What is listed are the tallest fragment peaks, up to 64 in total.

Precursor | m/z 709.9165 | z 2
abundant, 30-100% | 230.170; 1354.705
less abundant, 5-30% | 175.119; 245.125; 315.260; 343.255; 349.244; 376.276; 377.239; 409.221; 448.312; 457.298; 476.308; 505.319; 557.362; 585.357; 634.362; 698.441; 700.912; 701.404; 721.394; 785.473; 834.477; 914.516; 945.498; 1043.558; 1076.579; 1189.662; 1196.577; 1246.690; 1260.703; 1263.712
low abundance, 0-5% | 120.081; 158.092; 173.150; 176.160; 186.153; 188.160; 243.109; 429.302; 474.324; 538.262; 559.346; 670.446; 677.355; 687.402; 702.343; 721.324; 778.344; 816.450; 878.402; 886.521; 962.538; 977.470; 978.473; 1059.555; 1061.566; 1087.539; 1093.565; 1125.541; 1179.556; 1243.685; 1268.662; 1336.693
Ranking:
1) (+229.16)-LNQLSEEK(+229.16) | high, 99%
Calculated mass: 1417.8182 Da | Intensity explained: 47% | Backbone bonds with an ion: 7 of 7 | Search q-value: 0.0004 | Measured neutral mass: 1417.818 Da | Order not shown by the fragments: none
Peak identities: intact tag 230.170, a1 315.260, b1 343.255, y1 376.276, a2 429.302, b2 457.298, y2 505.319, a3 557.362, b3 585.357, y3 634.362, a4 670.446, b4 698.441, prec-H2O^2 700.912, prec-NH3^2 701.404, y4 721.394, b5 785.473, y5 834.477, a6 886.521, b6 914.516, y6 962.538, b7 1043.558, y7-NH3 1059.555, y7 1076.579

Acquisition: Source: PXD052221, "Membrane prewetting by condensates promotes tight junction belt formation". Sample species: Canis lupus familiaris. Time-resolved APEX2 proximity proteomics of ZO-1 in MDCK-II cells after a calcium switch, to follow how tight junction composition changes during belt assembly. Samples are compared with the calcium-depleted state (time zero) using TMT10plex labelling. Sample details: strain: MDCK-II. Proteins were proteolysed with trypsin. The mass spectrometer used for acquisition was Orbitrap Fusion Lumos.